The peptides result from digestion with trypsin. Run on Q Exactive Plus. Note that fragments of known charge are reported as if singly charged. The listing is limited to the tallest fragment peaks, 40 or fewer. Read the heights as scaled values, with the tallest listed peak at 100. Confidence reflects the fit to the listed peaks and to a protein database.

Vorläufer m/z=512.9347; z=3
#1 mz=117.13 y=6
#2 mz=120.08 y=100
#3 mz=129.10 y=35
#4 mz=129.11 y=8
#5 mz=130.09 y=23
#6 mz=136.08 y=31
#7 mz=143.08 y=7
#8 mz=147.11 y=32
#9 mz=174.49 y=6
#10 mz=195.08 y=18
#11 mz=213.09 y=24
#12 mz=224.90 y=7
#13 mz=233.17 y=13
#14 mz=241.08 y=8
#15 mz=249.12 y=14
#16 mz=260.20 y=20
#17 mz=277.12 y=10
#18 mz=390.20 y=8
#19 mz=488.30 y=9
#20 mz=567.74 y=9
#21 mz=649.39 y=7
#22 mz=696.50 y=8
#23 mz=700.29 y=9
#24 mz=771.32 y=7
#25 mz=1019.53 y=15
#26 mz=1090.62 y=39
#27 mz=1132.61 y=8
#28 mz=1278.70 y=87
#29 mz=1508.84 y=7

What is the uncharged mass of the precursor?
A neutral mass of 1535.782 Da follows from (m/z − 1.00728) × 3.

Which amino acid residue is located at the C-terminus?
Lysine (K)

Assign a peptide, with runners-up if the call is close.
- EESTDRAVEFLLK - 0.99

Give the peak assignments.
Imm-F = 120.08, y1-H2O = 129.10, y1-NH3 = 130.09, y1 = 147.11, b2-H2O = 241.08, internal EF-CO = 249.12, y2 = 260.20, internal EF = 277.12, internal EFL = 390.20, y8^2 = 488.30, y5 = 649.39, b6-H2O = 700.29, b7-H2O = 771.32, y9 = 1090.62, y11 = 1278.70

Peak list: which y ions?
y1, y2, y5, y8, y9 and y11.

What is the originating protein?
chitinase (Fjoh_4757, A5FAK7), residues 228 to 240.